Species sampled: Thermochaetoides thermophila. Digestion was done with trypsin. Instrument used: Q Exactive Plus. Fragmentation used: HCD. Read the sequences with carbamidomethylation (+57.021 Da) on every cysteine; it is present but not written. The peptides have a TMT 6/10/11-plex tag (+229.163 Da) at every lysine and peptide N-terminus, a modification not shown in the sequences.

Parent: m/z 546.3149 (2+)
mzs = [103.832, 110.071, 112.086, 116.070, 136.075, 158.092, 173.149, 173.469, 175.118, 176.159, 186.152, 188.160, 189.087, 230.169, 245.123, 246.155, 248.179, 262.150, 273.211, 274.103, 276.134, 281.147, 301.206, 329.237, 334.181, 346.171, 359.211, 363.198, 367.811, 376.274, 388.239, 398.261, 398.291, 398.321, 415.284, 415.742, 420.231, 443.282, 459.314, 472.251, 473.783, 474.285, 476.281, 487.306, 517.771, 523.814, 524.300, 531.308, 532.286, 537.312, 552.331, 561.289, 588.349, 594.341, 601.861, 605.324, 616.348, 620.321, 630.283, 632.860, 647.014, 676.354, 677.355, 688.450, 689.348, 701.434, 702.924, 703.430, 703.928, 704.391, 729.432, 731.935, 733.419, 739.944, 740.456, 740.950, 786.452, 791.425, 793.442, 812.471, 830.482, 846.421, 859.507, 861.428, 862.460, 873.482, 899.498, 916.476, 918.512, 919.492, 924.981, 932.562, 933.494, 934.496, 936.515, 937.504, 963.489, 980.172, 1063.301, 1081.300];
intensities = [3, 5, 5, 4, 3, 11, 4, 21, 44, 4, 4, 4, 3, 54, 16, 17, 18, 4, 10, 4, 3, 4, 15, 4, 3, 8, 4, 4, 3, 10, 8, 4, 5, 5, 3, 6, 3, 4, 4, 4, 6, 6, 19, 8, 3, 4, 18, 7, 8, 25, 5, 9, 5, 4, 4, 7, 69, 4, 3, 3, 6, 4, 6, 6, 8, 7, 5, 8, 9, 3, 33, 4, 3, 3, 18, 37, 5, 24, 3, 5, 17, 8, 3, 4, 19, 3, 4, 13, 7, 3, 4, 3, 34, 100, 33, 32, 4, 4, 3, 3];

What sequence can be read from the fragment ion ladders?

The precursor at m/z 546.3149 with charge 2+ has a neutral mass of 1090.615 Da.

y series from the C-terminal end, starting value H2O + H+ (19.018):
y1 175.118: +156.100 = R
y2 262.150: +87.032 = S
y3 363.198: +101.048 = T
y4 476.281: +113.083 = L/I
y5 605.324: +129.043 = E
y6 704.391: +99.067 = V
y7 791.425: +87.034 = S
Between the last y ion and the whole peptide (MH+): 300.20 = A with the terminal +229.16

Reading from the N-terminal end, the b series starts at a proton (1.007):
b1 301.206: +300.199 = A with the terminal +229.16
b2 388.239: +87.033 = S
b3 487.306: +99.067 = V
b4 616.348: +129.042 = E
b5 729.432: +113.084 = L/I
b6 830.482: +101.050 = T
Step from the last b ion to MH+ less water: 243.13 = a gap, perhaps R + S

With a calculated mass of 1090.619 Da, ASVEITSR is the matched peptide. These steps cannot tell L from I.

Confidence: 99%
Interpreted peaks:
112.086	imm. R-NH3
158.092	y1-NH3+
175.118	y1+
230.169	whole tag
245.123	y2-NH3+
262.150	y2+
273.211	a1+
301.206	b1+
346.171	y3-NH3+
363.198	y3+
388.239	b2+
459.314	a3+
476.281	y4+
487.306	b3+
537.312	precursor-H2O++
588.349	a4+
605.324	y5+
616.348	b4+
701.434	a5+
704.391	y6+
729.432	b5+
791.425	y7+
812.471	b6-H2O+
830.482	b6+
899.498	b7-H2O+